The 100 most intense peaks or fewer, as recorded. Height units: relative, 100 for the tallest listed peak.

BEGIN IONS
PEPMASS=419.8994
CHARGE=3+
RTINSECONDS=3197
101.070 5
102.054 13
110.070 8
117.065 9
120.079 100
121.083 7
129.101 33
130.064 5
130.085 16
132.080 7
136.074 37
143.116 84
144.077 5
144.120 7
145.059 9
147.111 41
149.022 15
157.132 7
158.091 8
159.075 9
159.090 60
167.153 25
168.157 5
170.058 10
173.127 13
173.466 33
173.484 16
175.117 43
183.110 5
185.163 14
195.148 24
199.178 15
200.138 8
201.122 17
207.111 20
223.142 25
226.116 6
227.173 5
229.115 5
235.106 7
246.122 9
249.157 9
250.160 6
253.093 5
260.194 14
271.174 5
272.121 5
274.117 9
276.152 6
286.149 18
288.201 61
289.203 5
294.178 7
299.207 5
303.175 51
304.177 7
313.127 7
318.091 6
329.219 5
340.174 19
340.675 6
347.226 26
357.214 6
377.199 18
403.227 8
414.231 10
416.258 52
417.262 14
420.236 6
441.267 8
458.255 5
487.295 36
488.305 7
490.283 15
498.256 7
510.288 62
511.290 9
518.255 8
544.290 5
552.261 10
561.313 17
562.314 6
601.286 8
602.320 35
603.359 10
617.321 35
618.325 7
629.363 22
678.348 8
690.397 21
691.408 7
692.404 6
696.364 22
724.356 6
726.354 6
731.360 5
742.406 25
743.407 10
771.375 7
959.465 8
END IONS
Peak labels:
175.12  y(1)
303.18  y(2)
416.26  y(3)
487.30  y(4)
602.32  y(5)
731.36  y(6)
959.47  y(8)
544.29  y(9)²⁺
299.21  b(2)
414.23  b(3)
771.38  b(6)
158.09  y(1)-NH3
286.15  y(2)-NH3
510.29  b(4)-NH3
143.12  a(1)
101.07  imm Q
102.05  imm E
144.12  a(1) 13C
304.18  y(2) 13C
417.26  y(3) 13C
511.29  b(4)-NH3 13C
Leading candidate: [Carbamidomethyl]-IKDLEDALQR (probable)
PTMs: carbamidomethylation on the N-terminus; Chemical formula: C53H92N16O19; Theoretical neutral mass: 1256.6725 Da; Intensity explained: 30%; Cleavages seen: 9 of 9

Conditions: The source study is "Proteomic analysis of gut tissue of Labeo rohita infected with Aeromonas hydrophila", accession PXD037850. Organism of origin: Labeo rohita. Recorded for this sample: material: intestine tissue; treatment: vehicle (PBS injection); time: 48 hours post infection. The protein sample was treated with trypsin for digestion. The measurements used Orbitrap Fusion as the mass spectrometer and HCD for fragmentation.